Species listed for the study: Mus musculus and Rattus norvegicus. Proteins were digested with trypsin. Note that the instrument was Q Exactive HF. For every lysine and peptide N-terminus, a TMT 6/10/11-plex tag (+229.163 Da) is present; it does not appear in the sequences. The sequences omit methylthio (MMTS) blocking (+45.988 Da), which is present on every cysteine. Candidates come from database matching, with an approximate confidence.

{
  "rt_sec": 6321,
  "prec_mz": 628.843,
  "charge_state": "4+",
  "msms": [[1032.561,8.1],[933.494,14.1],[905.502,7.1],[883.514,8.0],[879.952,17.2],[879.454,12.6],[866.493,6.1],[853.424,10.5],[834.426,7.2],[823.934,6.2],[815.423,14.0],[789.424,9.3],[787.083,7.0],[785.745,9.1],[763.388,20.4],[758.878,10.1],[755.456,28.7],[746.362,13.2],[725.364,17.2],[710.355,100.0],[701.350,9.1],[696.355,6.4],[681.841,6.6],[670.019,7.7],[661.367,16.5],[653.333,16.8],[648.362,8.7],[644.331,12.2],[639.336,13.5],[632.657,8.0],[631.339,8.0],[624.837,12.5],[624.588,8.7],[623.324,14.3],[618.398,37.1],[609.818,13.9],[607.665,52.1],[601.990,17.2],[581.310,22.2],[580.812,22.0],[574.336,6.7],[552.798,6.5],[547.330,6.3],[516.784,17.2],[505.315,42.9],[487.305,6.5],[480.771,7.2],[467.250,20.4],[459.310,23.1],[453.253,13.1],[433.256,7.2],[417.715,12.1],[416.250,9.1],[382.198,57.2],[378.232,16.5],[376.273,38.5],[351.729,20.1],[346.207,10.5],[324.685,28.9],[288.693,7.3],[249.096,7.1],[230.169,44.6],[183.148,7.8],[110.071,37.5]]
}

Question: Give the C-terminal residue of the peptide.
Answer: It is lysine (K).

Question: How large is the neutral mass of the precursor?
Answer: 2511.343 Da; that is (m/z − 1.00728) times 4.

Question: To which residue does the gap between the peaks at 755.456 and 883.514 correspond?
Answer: gap=128.058; residue=glutamine (Q); residue mass=128.059

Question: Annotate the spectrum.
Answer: 376.273 is y1 +K; 505.315 is y2 +E; 618.398 is y3 +L; 755.456 is y4 +H; 378.232 is y4^2; 883.514 is y5 +Q; 547.330 is y7^2 +PL; 351.729 is b2^2 +KD; 416.250 is b3^2 +E; 480.771 is b4^2 +E; 552.798 is b6^2 +SG; 581.310 is b7^2 +G; 609.818 is b8^2 +G; 653.333 is b9^2 +S; 710.355 is b10^2 +N; 758.878 is b11^2 +P; 815.423 is b12^2 +L; 879.454 is b13^2 +Q; 670.019 is b15^3 +HL; 487.305 is y2-H2O; 866.493 is y5-NH3; 433.256 is y5-H2O^2; 644.331 is b9-H2O^2; 701.350 is b10-H2O^2; 624.588 is p-NH3^4; 110.071 is H immonium; 230.169 is whole tag; 624.837 is p-NH3^4 M+1; 879.952 is b13^2 M+1

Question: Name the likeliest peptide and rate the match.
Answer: KDEESGGGSNPLQHLEK (almost certain)
Probably co-isolated: RFDDAVVQSDM(ox)K [z=3] - 648.362 is b3; 725.364 is y4; 763.388 is b4; 834.426 is b5; 853.424 is y5; 933.494 is b6; 1032.561 is b7